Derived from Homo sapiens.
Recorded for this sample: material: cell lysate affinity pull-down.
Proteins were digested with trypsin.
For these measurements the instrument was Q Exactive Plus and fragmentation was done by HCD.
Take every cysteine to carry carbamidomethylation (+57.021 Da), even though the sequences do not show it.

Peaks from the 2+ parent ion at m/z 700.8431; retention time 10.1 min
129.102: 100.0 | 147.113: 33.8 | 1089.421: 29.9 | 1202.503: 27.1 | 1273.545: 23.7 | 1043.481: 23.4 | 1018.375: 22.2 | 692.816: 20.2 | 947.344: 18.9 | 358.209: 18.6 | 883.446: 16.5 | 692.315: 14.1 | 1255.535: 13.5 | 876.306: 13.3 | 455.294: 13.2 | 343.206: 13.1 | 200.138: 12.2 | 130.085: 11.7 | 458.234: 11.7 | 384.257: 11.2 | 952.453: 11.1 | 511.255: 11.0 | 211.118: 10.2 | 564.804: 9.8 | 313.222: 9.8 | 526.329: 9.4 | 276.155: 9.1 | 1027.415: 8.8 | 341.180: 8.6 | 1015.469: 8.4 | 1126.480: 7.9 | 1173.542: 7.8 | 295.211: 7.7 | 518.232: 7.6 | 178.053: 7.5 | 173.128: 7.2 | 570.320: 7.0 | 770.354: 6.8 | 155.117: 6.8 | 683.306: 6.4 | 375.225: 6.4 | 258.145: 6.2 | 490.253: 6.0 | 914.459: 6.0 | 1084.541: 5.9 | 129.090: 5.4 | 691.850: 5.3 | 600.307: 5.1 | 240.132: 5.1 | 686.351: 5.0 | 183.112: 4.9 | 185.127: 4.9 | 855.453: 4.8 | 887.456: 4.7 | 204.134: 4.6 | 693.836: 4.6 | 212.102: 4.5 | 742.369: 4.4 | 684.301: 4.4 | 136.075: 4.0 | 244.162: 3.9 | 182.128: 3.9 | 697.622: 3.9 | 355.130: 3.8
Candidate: ARPADCVLCPNK
Estimated probability: 99%
Lower-ranked matches: none in contention
Formula: C57H97N19O18S2; Error: +1.1 ppm; Explained intensity: 37%; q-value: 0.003; From protein: Bromodomain-containing protein 1 (BRD1, O95696); Residues: 266-277; Species: Homo sapiens; Order taken from the database: A1-R2, P3-D5, C6-V7, P10-N11
Matched peaks:
y1-H2O: 129.102
y1-NH3: 130.085
y1: 147.113
b2-NH3: 211.118
y3-NH3: 341.180
y3: 358.209
b5: 511.255
y4: 518.232
precursor-H2O++: 691.850
a7: 742.369
b7: 770.354
a8: 855.453
b8: 883.446
b9: 1043.481
y10: 1173.542